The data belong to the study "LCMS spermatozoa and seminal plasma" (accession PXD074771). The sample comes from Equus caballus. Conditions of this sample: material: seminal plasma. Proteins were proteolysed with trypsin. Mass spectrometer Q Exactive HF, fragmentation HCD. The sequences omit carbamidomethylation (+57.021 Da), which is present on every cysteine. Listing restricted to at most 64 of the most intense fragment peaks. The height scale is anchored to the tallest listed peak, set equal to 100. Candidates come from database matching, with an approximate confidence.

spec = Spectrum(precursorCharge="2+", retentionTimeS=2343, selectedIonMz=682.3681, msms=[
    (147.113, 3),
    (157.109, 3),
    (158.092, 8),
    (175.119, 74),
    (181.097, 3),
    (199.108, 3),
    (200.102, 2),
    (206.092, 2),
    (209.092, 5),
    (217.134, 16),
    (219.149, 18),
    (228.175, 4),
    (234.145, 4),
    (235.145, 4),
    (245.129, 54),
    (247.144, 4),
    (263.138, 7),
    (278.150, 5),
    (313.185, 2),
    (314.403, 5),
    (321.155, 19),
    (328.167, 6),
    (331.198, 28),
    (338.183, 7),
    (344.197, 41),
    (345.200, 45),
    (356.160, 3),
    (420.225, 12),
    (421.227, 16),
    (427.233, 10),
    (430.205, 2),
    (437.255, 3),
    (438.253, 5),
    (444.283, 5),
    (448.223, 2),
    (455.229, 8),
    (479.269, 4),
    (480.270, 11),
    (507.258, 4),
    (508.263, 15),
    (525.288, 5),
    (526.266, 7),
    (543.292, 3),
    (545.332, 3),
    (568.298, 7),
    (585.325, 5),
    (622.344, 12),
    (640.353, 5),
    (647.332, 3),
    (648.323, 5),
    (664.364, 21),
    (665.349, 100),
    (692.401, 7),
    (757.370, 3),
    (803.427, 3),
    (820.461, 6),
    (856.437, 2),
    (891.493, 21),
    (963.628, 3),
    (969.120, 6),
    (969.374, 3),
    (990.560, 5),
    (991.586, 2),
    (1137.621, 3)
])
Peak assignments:
y1 +K 147.11
y2 +S 234.15
y3 +P 331.20
y4 +L 444.28
y5 +T 545.33
y6 +F 692.40
y7 +Q 820.46
y8 +A 891.49
y9 +V 990.56
y10 +F 1137.62
y3-18 313.19
y7-17 803.43
b2-18 209.09
b3-18 356.16
b4-18 455.23
b5-18 526.27
a2 199.11
Assignment: EPFVAQFTLPSK, very strong, 99%
Calculated mass: 1362.7184 Da
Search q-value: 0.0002
Protein: Deoxyribonuclease-1-like 1 (DNASE1L1, F6QK77)
Location: 126-137
Stretches of unproven order: E1-P2